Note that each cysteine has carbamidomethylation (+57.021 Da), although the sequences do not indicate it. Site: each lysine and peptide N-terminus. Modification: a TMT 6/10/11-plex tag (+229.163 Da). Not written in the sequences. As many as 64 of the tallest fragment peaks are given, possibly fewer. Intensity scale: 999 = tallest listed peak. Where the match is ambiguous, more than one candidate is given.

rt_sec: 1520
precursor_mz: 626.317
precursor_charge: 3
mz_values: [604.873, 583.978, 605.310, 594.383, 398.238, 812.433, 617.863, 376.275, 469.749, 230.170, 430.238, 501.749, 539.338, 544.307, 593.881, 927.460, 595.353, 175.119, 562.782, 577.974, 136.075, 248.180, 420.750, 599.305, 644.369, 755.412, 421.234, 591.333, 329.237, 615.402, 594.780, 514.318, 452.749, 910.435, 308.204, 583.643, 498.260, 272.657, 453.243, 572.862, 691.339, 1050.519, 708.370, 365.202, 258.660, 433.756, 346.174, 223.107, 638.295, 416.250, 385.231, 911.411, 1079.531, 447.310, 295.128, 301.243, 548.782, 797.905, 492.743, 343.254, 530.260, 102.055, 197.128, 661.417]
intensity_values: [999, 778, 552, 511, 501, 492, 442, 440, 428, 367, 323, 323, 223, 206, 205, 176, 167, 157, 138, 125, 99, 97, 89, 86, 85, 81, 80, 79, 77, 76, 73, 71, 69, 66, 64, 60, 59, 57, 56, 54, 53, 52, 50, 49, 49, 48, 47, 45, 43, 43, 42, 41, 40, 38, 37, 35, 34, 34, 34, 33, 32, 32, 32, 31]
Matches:
1. WQM[Oxidation]M[Oxidation]INGESYK | firm
Matched intensity: 20% | Backbone bonds with an ion: 7 of 10 | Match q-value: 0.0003 | Protein's organism: Oceanidesulfovibrio marinus | Order not fixed by the main ion series: M4-N6, E8-S9
Peak annotations:
- imm E, 102.055
- imm Y, 136.075
- tag ion, 230.170
- y1, 376.275
- b1, 416.250
- y2, 539.338
- b2, 544.307
- b3, 691.339
- y4, 755.412
- y5, 812.433

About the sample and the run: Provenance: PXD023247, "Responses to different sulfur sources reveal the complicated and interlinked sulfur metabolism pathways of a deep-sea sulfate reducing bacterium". This one is from Oceanidesulfovibrio marinus. Conditions of this sample: run type: fraction series; strain: CS1; material: cells. Peptides were produced with trypsin as the protease. Spectra from Q Exactive Plus, fragmentation method HCD.